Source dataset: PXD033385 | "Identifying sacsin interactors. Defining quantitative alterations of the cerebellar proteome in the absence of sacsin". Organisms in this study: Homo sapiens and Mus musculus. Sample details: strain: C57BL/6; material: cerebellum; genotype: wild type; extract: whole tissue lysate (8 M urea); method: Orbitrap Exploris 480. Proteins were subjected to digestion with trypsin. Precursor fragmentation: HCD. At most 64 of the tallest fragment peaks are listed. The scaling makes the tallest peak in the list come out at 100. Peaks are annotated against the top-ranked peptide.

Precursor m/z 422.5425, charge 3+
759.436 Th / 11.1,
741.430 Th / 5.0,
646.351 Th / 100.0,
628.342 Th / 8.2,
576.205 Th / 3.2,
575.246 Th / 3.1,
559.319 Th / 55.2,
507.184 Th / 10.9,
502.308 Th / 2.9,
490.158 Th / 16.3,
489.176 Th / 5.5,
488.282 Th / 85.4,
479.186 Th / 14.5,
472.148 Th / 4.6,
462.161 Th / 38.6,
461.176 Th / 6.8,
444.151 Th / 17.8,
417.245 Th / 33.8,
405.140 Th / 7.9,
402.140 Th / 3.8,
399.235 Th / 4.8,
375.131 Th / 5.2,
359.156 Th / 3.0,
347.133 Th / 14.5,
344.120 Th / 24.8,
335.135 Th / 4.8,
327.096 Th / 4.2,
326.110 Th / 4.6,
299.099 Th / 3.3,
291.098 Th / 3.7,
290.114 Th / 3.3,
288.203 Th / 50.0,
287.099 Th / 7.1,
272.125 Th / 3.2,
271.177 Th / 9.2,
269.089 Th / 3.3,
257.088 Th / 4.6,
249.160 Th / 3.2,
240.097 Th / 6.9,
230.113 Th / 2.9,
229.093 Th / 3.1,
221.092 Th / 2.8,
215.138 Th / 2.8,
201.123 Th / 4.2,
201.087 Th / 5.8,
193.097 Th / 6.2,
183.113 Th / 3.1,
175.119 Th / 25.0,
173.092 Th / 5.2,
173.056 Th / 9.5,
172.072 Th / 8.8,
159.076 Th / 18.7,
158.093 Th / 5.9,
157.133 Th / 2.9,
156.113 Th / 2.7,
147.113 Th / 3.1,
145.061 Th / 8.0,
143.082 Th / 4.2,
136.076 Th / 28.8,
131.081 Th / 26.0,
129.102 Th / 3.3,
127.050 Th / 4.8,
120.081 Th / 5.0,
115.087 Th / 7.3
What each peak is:
ion	m/z
AA-CO internal	115.087
SA-CO internal	131.081
Imm-Y	136.076
AA internal	143.082
a(2)	145.061
y(1)-NH3	158.093
SA internal	159.076
GN internal	172.072
b(2)	173.056
AE-CO internal	173.092
y(1)	175.119
IS-H2O internal	183.113
GY-CO internal	193.097
AE internal	201.087
IS internal	201.123
GY internal	221.092
GNG internal	229.093
SAA internal	230.113
b(3)-H2O	269.089
y(2)-NH3	271.177
AAE internal	272.125
b(3)	287.099
y(2)	288.203
b(4)-H2O	326.110
b(4)-NH3	327.096
NGY internal	335.135
b(4)	344.120
SAAE internal	359.156
y(3)-H2O	399.235
y(3)	417.245
a(5)	479.186
y(4)	488.282
b(5)-H2O	489.176
b(5)-NH3	490.158
b(5)	507.184
y(5)	559.319
y(6)-H2O	628.342
y(6)	646.351
y(7)-H2O	741.430
y(7)	759.436
Top hit: DGNGYISAAELR (firm, 99%)
Chemical formula: C53H84N16O20
Explained intensity: 80%
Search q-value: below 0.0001
Precursor neutral mass: 1264.606 Da
Order taken from the database: D1-G2